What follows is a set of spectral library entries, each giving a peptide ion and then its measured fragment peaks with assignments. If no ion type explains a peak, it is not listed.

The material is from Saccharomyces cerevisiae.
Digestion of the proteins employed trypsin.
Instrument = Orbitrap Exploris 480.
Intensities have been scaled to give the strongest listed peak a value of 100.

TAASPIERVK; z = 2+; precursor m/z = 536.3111
129.102 11 y_1-18
145.097 40 a_2
147.113 7 y_1
159.077 7 internal AS
173.092 53 b_2
244.130 24 b_3
313.152 4 b_4-18
331.163 6 b_4
371.236 27 y_6(2+)
402.282 4 y_3
414.750 19 y_7(2+)
441.266 4 y_8-18(2+)
450.271 5 y_8(2+)
485.786 4 y_9(2+)
527.305 7 prec-18(2+)
531.326 8 y_4
644.414 11 y_5
741.461 100 y_6
828.491 46 y_7
899.530 53 y_8
Certainty: 0.99

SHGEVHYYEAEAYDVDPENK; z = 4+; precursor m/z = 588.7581
102.055 9 E immonium
110.071 7 H immonium
129.102 9 y_1-18
136.076 100 Y immonium
147.113 7 y_1
187.108 14 internal DV-28
201.087 6 internal EA
215.103 6 internal DV
225.098 23 b_2
227.102 5 internal PE
244.129 11 y_4(2+)
261.156 17 y_2
272.124 7 internal AEA
279.098 10 internal YD
324.148 6 b_6(2+)
330.129 5 internal EAE
341.146 6 internal PEN
405.682 13 b_7(2+)
487.254 64 y_4
510.228 5 b_5
551.733 30 b_9(2+)
602.277 24 y_5
647.293 11 b_6
651.771 39 b_11(2+)
678.279 6 b_12-18(2+)
687.292 21 b_12(2+)
701.350 13 y_6
810.352 11 b_7
816.374 19 y_7
973.415 5 b_8
1102.466 7 b_9
1302.534 6 b_11
Certainty: 0.99